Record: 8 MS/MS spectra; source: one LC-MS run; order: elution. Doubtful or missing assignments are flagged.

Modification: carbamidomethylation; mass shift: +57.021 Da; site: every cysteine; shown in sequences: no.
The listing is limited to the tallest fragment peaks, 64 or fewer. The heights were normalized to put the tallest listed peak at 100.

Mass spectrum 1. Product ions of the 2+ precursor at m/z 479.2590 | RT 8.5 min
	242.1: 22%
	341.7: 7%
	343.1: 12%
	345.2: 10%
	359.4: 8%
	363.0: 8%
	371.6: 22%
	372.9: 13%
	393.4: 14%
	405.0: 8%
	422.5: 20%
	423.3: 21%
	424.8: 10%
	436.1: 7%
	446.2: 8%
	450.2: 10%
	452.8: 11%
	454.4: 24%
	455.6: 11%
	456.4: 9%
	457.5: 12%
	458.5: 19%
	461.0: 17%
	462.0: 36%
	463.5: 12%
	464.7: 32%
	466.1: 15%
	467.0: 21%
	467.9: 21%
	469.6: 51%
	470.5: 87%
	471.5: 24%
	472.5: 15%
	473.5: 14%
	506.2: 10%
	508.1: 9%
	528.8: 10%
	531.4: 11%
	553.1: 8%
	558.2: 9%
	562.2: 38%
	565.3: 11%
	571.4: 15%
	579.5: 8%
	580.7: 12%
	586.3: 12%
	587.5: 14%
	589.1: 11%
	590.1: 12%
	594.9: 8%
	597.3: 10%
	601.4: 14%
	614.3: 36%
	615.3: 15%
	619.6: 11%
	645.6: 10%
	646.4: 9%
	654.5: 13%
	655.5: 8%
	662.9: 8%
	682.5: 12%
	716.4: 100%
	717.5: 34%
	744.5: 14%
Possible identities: no confident match
Observed mass: 956.503 Da

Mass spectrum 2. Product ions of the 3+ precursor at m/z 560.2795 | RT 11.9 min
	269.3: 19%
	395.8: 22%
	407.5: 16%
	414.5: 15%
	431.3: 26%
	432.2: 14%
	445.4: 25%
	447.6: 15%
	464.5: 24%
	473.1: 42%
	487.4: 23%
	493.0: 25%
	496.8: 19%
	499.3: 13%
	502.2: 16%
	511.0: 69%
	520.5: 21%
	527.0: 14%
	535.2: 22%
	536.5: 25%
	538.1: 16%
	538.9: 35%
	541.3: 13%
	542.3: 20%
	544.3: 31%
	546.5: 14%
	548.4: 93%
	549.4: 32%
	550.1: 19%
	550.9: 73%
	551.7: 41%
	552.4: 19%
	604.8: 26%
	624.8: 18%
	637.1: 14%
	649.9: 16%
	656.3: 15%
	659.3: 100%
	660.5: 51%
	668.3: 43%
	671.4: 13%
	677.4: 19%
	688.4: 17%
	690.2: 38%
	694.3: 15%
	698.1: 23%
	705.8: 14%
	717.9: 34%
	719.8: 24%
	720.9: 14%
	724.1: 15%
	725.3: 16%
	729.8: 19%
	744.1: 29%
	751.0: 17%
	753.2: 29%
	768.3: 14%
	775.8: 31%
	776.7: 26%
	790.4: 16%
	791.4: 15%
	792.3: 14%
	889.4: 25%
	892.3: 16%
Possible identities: {"KLKEGDSMMGEQVAR": "99%"}
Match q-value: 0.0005; From protein: Prostaglandin reductase 1 (Ptgr1, P97584); Residues: 56-70; Observed mass: 1677.817 Da
Labelled peaks:
  473.1 y4
  659.3 y6
  790.4 y7
  395.8 y7^2
  775.8 y14^2
  499.3 b4
  671.4 b6
  889.4 b8
  445.4 b8^2
  511.0 b9^2
  668.3 b12^2
  660.5 y6+i

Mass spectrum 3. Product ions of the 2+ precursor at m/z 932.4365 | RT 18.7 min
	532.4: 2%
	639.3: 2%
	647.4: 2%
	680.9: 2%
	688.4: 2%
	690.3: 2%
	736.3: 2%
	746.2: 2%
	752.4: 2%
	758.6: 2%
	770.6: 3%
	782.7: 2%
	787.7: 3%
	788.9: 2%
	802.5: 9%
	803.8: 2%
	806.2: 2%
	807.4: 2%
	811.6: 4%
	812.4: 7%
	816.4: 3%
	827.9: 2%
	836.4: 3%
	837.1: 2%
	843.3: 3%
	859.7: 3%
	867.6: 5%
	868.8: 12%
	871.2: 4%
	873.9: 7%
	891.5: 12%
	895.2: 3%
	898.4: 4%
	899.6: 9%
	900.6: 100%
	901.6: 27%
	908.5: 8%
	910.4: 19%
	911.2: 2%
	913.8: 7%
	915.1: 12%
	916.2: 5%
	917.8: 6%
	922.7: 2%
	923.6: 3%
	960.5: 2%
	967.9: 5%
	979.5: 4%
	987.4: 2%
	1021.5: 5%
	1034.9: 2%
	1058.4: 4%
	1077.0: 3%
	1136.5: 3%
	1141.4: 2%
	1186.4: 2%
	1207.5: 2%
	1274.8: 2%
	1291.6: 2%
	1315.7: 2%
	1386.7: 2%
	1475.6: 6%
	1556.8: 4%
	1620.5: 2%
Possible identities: {"KLMHM(ox)ADTIEEGTM(ox)PK": "55%", "KLM(ox)HMADTIEEGTM(ox)PK": "35%"}
The doubt is over which residue is modified.
Observed mass: 1862.858 Da
Labelled peaks for the first candidate:
  807.4 y7
  1021.5 y9
  1136.5 y10
  868.8 y15^2
  843.3 b7
  1315.7 b11
  532.4 y5-NH3
  639.3 b5-H2O
  923.6 precursor-H2O^2

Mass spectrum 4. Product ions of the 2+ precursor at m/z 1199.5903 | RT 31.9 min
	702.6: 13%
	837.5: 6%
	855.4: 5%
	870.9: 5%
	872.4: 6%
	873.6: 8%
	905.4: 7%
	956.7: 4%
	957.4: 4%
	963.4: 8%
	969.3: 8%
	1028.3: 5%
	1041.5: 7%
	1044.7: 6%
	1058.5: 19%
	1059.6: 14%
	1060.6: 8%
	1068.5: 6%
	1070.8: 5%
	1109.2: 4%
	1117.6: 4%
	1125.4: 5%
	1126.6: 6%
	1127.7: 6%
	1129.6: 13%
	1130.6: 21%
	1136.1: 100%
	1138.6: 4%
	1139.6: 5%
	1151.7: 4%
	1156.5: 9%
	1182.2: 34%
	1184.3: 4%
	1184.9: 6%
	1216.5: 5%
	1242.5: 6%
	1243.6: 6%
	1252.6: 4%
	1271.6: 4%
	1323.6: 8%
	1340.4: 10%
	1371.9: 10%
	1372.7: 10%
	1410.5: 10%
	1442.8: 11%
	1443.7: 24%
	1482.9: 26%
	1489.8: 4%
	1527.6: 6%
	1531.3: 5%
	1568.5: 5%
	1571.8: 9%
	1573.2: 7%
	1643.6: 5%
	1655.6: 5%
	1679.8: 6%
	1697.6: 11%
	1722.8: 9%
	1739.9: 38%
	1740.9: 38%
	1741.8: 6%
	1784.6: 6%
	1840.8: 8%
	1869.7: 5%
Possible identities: {"GAPASSSTPAEAELAGEGISVNTGPK": "90%"}
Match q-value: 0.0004; Observed mass: 2397.166 Da
Labelled peaks:
  872.4 y9
  1058.5 y11
  1129.6 y12
  1371.9 y14
  1442.8 y15
  1571.8 y16
  1739.9 y18
  1840.8 y19
  1156.5 b13
  855.4 y9-NH3
  1041.5 y11-NH3
  1722.8 y18-NH3
  1138.6 b13-H2O
  1252.6 b14-NH3
  1679.8 b19-NH3
  1059.6 y11+i
  1740.9 y18+i

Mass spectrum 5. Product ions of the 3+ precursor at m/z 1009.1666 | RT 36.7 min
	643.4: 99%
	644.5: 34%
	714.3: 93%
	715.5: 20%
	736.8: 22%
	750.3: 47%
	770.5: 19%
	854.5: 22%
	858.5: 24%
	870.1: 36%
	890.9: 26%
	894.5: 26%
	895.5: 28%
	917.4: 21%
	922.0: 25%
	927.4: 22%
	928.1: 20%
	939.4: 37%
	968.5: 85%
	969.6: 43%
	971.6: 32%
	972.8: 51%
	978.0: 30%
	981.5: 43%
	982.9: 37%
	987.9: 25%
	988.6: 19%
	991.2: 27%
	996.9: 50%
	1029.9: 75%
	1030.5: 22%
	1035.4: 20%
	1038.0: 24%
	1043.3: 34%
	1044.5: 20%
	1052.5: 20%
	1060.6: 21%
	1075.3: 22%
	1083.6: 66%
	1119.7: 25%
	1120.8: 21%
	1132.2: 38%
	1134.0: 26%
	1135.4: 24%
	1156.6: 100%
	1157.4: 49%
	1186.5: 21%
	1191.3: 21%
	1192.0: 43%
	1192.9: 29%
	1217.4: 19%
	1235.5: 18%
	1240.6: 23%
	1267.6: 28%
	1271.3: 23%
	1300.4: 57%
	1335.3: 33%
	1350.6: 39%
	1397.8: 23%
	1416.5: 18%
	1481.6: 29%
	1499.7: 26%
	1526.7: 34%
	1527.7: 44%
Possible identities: {"QVAPTCLVVDPSSTAPTENSTGVAPGSLNR": "90%"}
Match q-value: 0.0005; From protein: Isoform 2 of C-terminal-binding protein 2 (Ctbp2, Q9EQH5-2); Residues: 220-249; Observed mass: 3024.478 Da
Labelled peaks:
  643.4 y6
  714.3 y7
  971.6 y10
  1499.7 y15
  750.3 y15^2
  1029.9 y21^2
  770.5 b7
  968.5 b9
  1083.6 b10
  1267.6 b12
  1526.7 b15
  927.4 b18^2
  1156.6 b23^2
  1192.0 b24^2
  1240.6 b25^2
  1119.7 y23-H2O^2
  644.5 y6+i
  969.6 b9+i

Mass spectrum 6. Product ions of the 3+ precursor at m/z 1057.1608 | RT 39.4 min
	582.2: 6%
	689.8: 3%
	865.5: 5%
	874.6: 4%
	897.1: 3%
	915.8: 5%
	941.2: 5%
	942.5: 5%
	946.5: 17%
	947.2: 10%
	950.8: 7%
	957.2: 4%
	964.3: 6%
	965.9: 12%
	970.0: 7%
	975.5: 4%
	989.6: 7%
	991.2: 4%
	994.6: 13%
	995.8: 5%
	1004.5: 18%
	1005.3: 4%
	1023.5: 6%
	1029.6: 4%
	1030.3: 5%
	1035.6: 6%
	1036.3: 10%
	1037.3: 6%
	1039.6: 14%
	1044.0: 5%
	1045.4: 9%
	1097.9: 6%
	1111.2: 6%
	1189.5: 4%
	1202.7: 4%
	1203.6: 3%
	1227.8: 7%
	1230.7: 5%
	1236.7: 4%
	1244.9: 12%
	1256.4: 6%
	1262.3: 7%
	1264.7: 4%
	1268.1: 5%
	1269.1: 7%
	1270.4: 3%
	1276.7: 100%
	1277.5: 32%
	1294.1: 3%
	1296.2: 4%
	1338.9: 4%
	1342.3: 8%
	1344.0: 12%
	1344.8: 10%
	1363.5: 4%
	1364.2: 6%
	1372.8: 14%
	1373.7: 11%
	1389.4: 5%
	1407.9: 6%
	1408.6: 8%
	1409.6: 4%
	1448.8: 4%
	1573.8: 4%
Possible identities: {"STSGPGMPM(ox)NWPQFEEWNPDLPHTAAKK": "85%"}
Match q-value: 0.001; From protein: Protein kinase C and casein kinase substrate in neurons protein 1 (Pacsin1, Q9Z0W5); Residues: 286-313; Observed mass: 3168.461 Da
Labelled peaks:
  865.5 y8
  1004.5 y17^2
  1276.7 y21^2
  1342.3 y22^2
  946.5 y24^3
  994.6 y26^3
  947.2 y16-H2O^2

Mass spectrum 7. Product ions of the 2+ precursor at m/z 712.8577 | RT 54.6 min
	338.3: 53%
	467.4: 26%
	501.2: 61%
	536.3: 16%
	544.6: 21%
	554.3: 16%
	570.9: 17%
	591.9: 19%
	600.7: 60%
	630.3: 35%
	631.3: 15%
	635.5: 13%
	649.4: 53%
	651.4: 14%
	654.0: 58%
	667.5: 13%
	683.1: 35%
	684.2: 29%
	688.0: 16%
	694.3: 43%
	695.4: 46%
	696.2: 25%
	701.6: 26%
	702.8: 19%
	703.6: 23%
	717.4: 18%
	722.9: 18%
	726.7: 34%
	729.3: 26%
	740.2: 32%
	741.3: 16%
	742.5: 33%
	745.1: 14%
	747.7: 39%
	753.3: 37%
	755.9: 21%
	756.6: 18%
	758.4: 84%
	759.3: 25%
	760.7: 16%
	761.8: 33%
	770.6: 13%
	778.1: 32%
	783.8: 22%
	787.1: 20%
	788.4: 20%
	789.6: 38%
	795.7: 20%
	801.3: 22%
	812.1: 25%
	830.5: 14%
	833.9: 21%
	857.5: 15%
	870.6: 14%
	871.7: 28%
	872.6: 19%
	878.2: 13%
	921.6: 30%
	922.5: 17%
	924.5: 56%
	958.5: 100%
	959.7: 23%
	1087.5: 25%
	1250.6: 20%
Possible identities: {"(pyro)-QILESLQEYYR": "99%"}
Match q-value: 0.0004; From protein: Interphotoreceptor matrix proteoglycan 1 (Impg1, Q9ET62); Residues: 87-97; Observed mass: 1423.701 Da
Labelled peaks:
  501.2 y3
  630.3 y4
  758.4 y5
  958.5 y7
  1087.5 y8
  544.6 y8^2
  600.7 y9^2
  467.4 b4
  554.3 b5
  667.5 b6
  924.5 b8
  1250.6 b10
  536.3 b5-H2O
  649.4 b6-H2O
  338.3 y2 or b3
  631.3 y4+i
  759.3 y5+i

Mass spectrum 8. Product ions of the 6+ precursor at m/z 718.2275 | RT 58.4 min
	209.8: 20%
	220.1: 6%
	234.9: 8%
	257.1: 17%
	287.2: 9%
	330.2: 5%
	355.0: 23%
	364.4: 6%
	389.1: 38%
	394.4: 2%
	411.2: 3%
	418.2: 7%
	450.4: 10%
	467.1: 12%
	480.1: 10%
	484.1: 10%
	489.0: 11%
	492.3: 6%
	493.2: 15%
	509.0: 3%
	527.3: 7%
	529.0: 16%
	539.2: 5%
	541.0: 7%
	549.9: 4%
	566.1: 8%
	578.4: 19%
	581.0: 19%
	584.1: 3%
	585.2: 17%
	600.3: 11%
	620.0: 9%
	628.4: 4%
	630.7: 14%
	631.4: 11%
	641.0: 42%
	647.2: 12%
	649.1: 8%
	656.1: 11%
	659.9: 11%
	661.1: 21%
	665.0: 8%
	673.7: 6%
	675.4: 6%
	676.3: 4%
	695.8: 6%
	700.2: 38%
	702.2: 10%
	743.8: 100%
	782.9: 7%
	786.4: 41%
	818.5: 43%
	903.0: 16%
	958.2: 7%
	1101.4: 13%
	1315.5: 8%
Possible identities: unassigned
Observed mass: 4303.321 Da

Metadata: Taxonomy: Rattus norvegicus. The study asks how elevated intraocular pressure changes the retina proteome in a rat model of glaucoma. Ocular hypertension was induced in male retired breeder Brown Norway rats by hypertonic saline injection into an episcleral vein, and retinae were collected three weeks later. These were compared with normotensive control retinae by label-free shotgun proteomics, with selected proteins verified by targeted PRM. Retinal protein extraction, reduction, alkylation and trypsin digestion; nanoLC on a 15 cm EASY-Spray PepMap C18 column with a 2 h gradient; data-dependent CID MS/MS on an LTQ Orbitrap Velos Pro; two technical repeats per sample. Experimental condition: strain: Brown Norway; material: retina; health: ocular hypertension; treatment: hypertonic saline episcleral vein injection; time: 3 weeks after ocular hypertension. Proteins were proteolysed with trypsin. Measurements were performed with LTQ Orbitrap Velos as the instrument. Fragment tolerance: 0.5 m/z.